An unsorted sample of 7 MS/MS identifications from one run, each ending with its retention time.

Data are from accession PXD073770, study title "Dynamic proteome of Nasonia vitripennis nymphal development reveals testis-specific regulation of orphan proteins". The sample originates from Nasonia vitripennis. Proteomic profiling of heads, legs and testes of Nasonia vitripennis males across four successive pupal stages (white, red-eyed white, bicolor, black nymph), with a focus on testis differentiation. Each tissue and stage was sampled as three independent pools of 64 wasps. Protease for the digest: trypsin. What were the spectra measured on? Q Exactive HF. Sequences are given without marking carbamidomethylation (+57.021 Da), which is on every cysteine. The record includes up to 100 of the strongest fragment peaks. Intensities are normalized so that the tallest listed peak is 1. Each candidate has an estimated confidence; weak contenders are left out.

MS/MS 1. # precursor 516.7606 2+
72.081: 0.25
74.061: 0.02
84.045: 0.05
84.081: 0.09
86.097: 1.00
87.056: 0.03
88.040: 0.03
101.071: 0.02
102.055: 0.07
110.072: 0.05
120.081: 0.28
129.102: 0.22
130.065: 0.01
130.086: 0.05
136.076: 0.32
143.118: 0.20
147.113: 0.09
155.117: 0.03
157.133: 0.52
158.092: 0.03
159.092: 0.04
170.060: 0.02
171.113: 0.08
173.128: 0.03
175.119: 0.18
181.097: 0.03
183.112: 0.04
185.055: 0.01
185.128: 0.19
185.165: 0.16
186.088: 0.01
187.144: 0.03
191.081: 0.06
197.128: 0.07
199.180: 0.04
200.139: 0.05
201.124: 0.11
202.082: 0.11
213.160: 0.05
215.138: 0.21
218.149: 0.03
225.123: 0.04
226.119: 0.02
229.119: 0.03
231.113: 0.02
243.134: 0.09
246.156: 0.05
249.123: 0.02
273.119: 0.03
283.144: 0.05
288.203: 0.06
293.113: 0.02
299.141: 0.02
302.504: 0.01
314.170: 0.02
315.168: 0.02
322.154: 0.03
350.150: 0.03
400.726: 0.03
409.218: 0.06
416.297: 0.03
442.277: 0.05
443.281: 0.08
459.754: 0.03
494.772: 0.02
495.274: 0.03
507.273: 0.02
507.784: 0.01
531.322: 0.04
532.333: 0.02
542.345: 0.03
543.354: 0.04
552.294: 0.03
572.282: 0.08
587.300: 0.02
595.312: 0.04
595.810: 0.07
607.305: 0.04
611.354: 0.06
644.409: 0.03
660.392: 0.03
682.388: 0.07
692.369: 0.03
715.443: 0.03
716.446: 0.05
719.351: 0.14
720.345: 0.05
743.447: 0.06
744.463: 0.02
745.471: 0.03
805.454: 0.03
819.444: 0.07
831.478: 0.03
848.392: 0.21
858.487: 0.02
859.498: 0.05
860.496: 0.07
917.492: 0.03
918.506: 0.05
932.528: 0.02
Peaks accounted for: 175.119 y(1) | 246.156 y(2) | 409.218 y(3) | 572.282 y(4) | 719.351 y(5) | 848.392 y(6) | 185.128 b(2) | 314.170 b(3) | 158.092 y(1)-NH3 | 157.133 a(2) | 215.138 internal IE-CO | 225.123 internal IE-H2O | 243.134 internal IE | 84.045 Imm-E-H2O | 86.097 Imm-L/I | 102.055 Imm-E | 120.081 Imm-F | 136.076 Imm-Y
Ranking:
#1 AIEFYYAR [high, 99%]
Retention time: 55.4 min

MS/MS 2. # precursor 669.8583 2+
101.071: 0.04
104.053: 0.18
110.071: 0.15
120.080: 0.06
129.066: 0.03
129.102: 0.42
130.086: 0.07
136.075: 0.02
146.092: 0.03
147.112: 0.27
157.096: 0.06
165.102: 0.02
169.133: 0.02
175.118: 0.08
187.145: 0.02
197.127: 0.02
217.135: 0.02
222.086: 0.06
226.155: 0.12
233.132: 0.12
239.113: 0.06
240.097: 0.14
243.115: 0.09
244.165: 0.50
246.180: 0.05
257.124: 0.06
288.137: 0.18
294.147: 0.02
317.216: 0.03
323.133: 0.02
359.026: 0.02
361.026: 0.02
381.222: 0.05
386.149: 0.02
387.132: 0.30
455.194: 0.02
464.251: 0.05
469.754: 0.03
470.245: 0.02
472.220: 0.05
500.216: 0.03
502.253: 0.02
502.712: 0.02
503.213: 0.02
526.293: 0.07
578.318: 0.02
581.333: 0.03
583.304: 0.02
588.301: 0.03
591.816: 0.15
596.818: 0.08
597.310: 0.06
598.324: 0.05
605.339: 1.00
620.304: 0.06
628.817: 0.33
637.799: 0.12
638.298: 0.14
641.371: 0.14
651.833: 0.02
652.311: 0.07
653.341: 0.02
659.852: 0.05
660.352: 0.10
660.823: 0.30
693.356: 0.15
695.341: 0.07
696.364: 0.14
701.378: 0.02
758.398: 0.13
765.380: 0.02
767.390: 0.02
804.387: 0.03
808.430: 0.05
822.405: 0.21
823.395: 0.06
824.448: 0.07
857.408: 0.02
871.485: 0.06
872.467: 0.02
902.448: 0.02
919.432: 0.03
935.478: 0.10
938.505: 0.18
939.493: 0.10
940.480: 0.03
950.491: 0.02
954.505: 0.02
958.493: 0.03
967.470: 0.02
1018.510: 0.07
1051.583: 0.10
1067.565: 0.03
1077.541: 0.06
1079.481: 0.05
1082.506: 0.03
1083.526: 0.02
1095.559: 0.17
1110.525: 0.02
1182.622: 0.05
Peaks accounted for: 147.112 y(1) | 244.165 y(2) | 381.222 y(3) | 581.333 y(5) | 696.364 y(6) | 824.448 y(7) | 938.505 y(8) | 469.754 y(8)++ | 1051.583 y(9) | 526.293 y(9)++ | 1182.622 y(10) | 591.816 y(10)++ | 157.096 b(2) | 288.137 b(3) | 958.493 b(9) | 1095.559 b(10) | 596.818 b(11)++ | 130.086 y(1)-NH3 | 226.155 y(2)-H2O | 583.304 y(10)-NH3++ | 940.480 b(9)-H2O | 1077.541 b(10)-H2O | 588.301 b(11)-NH3++ | 129.102 a(2) | 1067.565 a(10) | 104.053 Imm-M | 110.071 Imm-H
Ranking:
#1 GVMLNKDVTHPK [fairly high, 90%]
Likely co-fragmented peptide: QQM[Oxidation]IETQM[Oxidation]AVK/2 at m/z 669.82, with 246.180 y(2) | 257.124 b(2) | 317.216 y(3) | 464.251 y(4) | 693.356 y(6) | 935.478 y(8)
Retention time: 20.4 min

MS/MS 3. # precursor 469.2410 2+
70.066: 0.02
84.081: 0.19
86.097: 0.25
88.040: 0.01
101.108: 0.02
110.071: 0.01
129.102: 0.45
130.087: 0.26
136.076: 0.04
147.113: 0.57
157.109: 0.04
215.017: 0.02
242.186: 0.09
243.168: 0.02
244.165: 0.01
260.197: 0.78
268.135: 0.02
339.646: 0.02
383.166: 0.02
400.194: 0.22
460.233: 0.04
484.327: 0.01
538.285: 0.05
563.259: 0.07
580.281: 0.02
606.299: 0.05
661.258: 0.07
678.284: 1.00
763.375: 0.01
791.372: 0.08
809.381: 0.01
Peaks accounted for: 147.113 y(1) | 260.197 y(2) | 538.285 y(4) | 400.194 b(3) | 563.259 b(4) | 678.284 b(5) | 339.646 b(5)++ | 791.372 b(6) | 129.102 y(1)-H2O | 130.087 y(1)-NH3 | 242.186 y(2)-H2O | 243.168 y(2)-NH3 | 383.166 b(3)-NH3 | 661.258 b(5)-NH3 | 763.375 a(6) | 460.233 precursor-H2O++ | 84.081 Imm-K-NH3 | 86.097 Imm-L/I | 88.040 Imm-D | 101.108 Imm-K | 136.076 Imm-Y
Ranking:
#1 RQDYDLK [high, 98%]
Retention time: 15.6 min

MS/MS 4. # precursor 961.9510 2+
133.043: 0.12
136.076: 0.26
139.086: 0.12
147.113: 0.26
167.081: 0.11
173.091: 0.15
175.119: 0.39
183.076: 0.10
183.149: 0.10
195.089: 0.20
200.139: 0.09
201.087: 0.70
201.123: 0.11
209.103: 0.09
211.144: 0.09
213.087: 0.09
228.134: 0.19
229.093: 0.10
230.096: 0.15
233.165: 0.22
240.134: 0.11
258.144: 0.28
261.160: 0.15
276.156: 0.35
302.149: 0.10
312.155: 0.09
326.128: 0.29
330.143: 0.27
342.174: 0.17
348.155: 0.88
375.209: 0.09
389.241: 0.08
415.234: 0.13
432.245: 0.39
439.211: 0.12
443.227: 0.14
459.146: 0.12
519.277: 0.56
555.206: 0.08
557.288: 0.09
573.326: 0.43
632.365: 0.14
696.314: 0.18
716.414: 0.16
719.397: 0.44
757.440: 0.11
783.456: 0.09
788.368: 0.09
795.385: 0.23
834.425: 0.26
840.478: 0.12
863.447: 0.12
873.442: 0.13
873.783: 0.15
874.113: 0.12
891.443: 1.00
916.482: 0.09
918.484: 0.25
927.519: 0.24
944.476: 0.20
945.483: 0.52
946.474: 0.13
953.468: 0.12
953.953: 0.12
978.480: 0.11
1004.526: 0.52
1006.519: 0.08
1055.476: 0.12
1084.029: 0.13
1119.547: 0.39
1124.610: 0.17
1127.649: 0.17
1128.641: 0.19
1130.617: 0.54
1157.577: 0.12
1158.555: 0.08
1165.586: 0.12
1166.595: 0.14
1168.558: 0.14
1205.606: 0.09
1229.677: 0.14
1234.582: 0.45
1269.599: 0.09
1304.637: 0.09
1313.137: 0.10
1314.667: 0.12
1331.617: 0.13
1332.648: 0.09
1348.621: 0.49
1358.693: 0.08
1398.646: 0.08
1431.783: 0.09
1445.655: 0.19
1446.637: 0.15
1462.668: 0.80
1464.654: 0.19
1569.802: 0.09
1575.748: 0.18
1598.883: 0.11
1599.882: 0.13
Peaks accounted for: 147.113 y(1) | 276.156 y(2) | 432.245 y(4) | 519.277 y(5) | 632.365 y(6) | 719.397 y(7) | 834.425 y(8) | 891.443 y(9) | 1004.526 y(10) | 1119.547 y(11) | 1234.582 y(12) | 1348.621 y(13) | 1462.668 y(14) | 1575.748 y(15) | 201.087 b(2) | 348.155 b(3) | 258.144 y(2)-H2O | 873.442 y(9)-H2O | 1445.655 y(14)-NH3 | 183.076 b(2)-H2O | 330.143 b(3)-H2O | 443.227 b(4)-H2O | 173.091 a(2) | 200.139 internal LN-CO | 201.123 internal SL | 228.134 internal LN | 229.093 internal NN | 233.165 internal FL-CO | 261.160 internal FL | 459.146 internal NNDD
Ranking:
#1 EAFLNNDDLGDSLSGVEK [high, 99%]
Retention time: 72.5 min

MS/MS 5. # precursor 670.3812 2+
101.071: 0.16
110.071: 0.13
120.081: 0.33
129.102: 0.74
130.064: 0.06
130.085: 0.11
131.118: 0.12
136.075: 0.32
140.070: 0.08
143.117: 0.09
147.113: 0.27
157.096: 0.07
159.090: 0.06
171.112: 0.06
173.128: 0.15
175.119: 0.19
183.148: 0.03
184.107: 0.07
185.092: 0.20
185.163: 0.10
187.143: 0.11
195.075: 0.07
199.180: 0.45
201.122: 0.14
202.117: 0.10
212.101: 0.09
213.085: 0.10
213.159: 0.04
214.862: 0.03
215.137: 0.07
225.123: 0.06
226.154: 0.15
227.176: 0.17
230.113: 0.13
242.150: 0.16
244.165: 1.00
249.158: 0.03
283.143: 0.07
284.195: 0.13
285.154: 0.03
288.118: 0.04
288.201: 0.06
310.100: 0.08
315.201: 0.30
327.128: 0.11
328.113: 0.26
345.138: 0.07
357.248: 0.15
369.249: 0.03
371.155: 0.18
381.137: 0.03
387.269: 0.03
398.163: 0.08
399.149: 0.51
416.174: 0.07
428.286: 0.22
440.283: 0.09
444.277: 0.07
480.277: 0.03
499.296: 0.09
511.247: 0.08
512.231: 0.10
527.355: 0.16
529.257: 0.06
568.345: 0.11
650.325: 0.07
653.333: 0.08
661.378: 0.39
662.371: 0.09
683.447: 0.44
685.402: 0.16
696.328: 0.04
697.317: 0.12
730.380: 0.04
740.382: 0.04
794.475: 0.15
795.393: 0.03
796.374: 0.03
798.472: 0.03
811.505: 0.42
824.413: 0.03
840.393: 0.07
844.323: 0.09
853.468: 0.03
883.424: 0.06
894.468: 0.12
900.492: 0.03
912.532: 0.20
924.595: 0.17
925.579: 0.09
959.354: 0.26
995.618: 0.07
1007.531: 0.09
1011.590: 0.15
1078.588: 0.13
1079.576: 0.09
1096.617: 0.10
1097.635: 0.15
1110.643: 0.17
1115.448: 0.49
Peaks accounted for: 147.113 y(1) | 244.165 y(2) | 315.201 y(3) | 428.286 y(4) | 527.355 y(5) | 683.447 y(7) | 811.505 y(8) | 924.595 y(9) | 995.618 y(10) | 1110.643 y(11) | 230.113 b(2) | 345.138 b(3) | 416.174 b(4) | 529.257 b(5) | 1096.617 b(11) | 129.102 y(1)-H2O | 130.085 y(1)-NH3 | 226.154 y(2)-H2O | 794.475 y(8)-NH3 | 212.101 b(2)-H2O | 213.085 b(2)-NH3 | 327.128 b(3)-H2O | 328.113 b(3)-NH3 | 398.163 b(4)-H2O | 399.149 b(4)-NH3 | 511.247 b(5)-H2O | 512.231 b(5)-NH3 | 696.328 b(7)-H2O | 697.317 b(7)-NH3 | 795.393 b(8)-H2O | 796.374 b(8)-NH3 | 894.468 b(9)-H2O | 1078.588 b(11)-H2O | 1079.576 b(11)-NH3 | 101.071 a(1) | 202.117 a(2) | 661.378 precursor-H2O++ | 157.096 internal GV | 185.163 internal VL-CO | 213.159 internal VL | 242.150 internal LQ | 284.195 internal VLA | 285.154 internal QGV | 288.118 internal TDA | 369.249 internal GVVL
Ranking:
#1 QTDALQGVVLAPK [high, 99%]
Retention time: 57.0 min

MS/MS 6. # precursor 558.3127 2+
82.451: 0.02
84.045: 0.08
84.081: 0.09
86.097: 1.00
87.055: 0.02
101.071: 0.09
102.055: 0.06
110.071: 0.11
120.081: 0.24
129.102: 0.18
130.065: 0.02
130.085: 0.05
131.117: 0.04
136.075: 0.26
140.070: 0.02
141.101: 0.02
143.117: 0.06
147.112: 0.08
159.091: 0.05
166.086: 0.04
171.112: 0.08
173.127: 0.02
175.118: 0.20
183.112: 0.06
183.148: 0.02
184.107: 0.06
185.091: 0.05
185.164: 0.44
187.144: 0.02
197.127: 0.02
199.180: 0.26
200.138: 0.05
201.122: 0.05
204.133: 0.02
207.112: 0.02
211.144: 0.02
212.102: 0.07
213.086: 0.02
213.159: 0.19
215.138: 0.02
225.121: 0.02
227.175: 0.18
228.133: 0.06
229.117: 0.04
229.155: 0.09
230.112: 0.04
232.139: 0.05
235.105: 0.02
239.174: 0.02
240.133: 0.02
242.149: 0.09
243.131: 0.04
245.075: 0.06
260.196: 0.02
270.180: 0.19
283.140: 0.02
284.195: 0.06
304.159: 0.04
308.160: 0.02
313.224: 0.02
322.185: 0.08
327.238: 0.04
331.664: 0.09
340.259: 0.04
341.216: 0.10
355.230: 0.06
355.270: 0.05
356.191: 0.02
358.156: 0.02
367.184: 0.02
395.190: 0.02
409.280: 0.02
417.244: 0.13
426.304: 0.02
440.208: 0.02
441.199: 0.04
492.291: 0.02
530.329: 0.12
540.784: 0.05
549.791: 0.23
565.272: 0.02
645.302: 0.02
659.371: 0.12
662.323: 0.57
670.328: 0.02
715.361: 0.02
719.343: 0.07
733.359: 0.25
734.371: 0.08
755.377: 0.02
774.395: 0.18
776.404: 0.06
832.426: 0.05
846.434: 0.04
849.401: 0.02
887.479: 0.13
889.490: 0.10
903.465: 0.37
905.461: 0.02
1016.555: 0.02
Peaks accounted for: 175.118 y(1) | 322.185 y(2) | 565.272 y(5) | 283.140 y(5)++ | 662.323 y(6) | 331.664 y(6)++ | 733.359 y(7) | 367.184 y(7)++ | 846.434 y(8) | 903.465 y(9) | 1016.555 y(10) | 213.159 b(2) | 270.180 b(3) | 645.302 y(6)-NH3 | 715.361 y(7)-H2O | 185.164 a(2) | 549.791 precursor-NH3++ | 143.117 internal LG-CO | 171.112 internal LG | 212.102 internal PGG | 242.149 internal GLA | 284.195 internal LGL | 355.230 internal LGLA | 84.045 Imm-E-H2O | 86.097 Imm-L/I | 102.055 Imm-E | 120.081 Imm-F
Ranking:
#1 VLGLAPGGEFR [high, 99%]
Retention time: 59.8 min

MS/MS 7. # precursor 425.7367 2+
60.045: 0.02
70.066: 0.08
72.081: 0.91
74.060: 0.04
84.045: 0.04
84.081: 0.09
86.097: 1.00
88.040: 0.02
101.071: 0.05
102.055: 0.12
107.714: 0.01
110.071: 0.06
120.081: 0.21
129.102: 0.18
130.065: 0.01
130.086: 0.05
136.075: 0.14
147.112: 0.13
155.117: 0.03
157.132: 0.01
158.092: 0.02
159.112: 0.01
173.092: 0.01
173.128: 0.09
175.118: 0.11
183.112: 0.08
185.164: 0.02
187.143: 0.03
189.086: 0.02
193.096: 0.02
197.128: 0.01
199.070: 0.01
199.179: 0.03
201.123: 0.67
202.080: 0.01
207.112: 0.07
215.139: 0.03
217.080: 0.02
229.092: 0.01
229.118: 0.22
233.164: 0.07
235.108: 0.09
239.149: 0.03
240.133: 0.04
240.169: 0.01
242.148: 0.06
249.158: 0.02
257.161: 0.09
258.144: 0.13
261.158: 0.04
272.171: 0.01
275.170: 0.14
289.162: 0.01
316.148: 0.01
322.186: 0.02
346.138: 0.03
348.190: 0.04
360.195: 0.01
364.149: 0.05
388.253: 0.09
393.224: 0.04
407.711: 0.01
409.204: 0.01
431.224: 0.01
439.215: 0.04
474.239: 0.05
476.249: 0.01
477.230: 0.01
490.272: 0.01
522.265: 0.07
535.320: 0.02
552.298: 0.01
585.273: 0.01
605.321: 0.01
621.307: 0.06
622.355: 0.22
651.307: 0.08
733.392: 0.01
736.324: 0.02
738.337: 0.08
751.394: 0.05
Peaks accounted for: 147.112 y(1) | 275.170 y(2) | 388.253 y(3) | 535.320 y(4) | 622.355 y(5) | 751.394 y(6) | 229.118 b(2) | 316.148 b(3) | 129.102 y(1)-H2O | 130.086 y(1)-NH3 | 257.161 y(2)-H2O | 258.144 y(2)-NH3 | 605.321 y(5)-NH3 | 201.123 a(2) | 189.086 internal ES-CO | 199.070 internal ES-H2O | 207.112 internal SF-CO | 217.080 internal ES | 233.164 internal FI-CO | 235.108 internal SF | 242.148 internal IQ | 261.158 internal FI | 346.138 internal ESF-H2O | 348.190 internal SFI | 364.149 internal ESF | 476.249 internal SFIQ | 477.230 internal ESFI | 60.045 Imm-S | 72.081 Imm-V | 84.045 Imm-E-H2O | 84.081 Imm-K-NH3 | 86.097 Imm-L/I | 101.071 Imm-Q | 102.055 Imm-E | 120.081 Imm-F
Ranking:
#1 VESFIQK [high, 99%]
Likely co-fragmented peptide: LSEEAFR/2 at m/z 426.22, with 175.118 y(1) | 322.186 y(2) | 393.224 y(3) | 522.265 y(4) | 651.307 y(5) | 738.337 y(6)
Retention time: 30.7 min